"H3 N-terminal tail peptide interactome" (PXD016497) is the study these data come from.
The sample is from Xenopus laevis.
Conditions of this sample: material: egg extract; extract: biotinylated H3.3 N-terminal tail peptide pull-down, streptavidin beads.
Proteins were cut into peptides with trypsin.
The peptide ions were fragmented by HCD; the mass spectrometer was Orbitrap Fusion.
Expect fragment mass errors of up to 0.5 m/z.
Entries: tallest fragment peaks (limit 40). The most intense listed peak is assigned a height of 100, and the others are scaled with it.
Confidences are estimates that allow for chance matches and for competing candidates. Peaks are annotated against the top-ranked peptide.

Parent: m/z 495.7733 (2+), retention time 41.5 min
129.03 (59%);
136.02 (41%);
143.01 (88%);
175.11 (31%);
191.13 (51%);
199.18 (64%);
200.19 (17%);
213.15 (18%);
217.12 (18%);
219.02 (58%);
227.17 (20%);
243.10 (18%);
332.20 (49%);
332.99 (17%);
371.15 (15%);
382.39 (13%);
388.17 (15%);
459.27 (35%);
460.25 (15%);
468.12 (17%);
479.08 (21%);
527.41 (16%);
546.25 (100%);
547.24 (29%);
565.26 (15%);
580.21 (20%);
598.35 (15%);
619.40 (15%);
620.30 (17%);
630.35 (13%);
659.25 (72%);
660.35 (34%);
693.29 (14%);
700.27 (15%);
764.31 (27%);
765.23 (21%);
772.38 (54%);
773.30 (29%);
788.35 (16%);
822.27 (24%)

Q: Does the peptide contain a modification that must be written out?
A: Nope.

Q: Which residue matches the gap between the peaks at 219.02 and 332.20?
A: A gap of 113.18 fits leucine or isoleucine (L/I), residue mass 113.08.

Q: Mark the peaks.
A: 175.11: y1 +R | 388.17: y4 +VGG | 459.27: y5 +A | 546.25: y6 +S | 659.25: y7 +L | 772.38: y8 +L | 219.02: b2 +SM | 332.20: b3 +L | 371.15: y4-NH3 | 191.13: a2 | 788.35: a9 | 547.24: y6 isotope | 660.35: y7 isotope | 773.30: y8 isotope

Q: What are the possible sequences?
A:
1) SMLLSAVGGR - 99%